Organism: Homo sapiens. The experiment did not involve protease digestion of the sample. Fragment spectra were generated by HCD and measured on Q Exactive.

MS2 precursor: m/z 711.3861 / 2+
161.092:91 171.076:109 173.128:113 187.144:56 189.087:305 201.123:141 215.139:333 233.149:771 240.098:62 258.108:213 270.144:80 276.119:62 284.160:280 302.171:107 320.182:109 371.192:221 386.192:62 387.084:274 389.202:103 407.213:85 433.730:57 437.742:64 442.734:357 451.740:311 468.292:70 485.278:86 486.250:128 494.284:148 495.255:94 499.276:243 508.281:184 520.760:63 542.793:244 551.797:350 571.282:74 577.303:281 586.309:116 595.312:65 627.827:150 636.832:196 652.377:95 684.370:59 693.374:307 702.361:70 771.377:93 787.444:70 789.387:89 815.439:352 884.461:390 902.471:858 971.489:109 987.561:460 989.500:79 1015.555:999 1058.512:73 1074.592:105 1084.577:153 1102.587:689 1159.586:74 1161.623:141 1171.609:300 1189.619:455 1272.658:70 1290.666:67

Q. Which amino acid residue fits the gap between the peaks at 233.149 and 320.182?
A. The spacing of 87.033 matches serine (S), whose residue mass is 87.032.

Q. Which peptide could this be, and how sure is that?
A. LPRTPSYSISSTL
Est. probability: 99%

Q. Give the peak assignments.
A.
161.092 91 internal ST-CO
171.076 109 internal ST-H2O
173.128 113 internal SI-CO
187.144 56 ?
189.087 305 internal ST
201.123 141 internal SI
215.139 333 y2-H2O+
233.149 771 y2+
240.098 62 ?
258.108 213 internal SST-H2O
270.144 80 ?
276.119 62 internal SST
284.160 280 ?
302.171 107 y3-H2O+
320.182 109 y3+
371.192 221 ?
386.192 62 ?
387.084 274 ?
389.202 103 y4-H2O+
407.213 85 y4+
433.730 57 ?
437.742 64 ?
442.734 357 b8-H2O++
451.740 311 b8++
468.292 70 b4+
485.278 86 ?
486.250 128 ?
494.284 148 ?
495.255 94 ?
499.276 243 b9-H2O++
508.281 184 b9++
520.760 63 ?
542.793 244 b10-H2O++
551.797 350 b10++
571.282 74 ?
577.303 281 ?
586.309 116 b11-H2O++
595.312 65 b11++
627.827 150 ?
636.832 196 b12-H2O++
652.377 95 b6+
684.370 59 ?
693.374 307 ?
702.361 70 ?
771.377 93 ?
787.444 70 a7+
789.387 89 ?
815.439 352 b7+
884.461 390 b8-H2O+
902.471 858 b8+
971.489 109 ?
987.561 460 a9+
989.500 79 ?
1015.555 999 b9+
1058.512 73 ?
1074.592 105 a10+
1084.577 153 b10-H2O+
1102.587 689 b10+
1159.586 74 ?
1161.623 141 a11+
1171.609 300 b11-H2O+
1189.619 455 b11+
1272.658 70 b12-H2O+
1290.666 67 b12+

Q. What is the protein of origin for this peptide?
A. Ubiquitin carboxyl-terminal hydrolase 10 (USP10, Q14694), residues 71 to 83.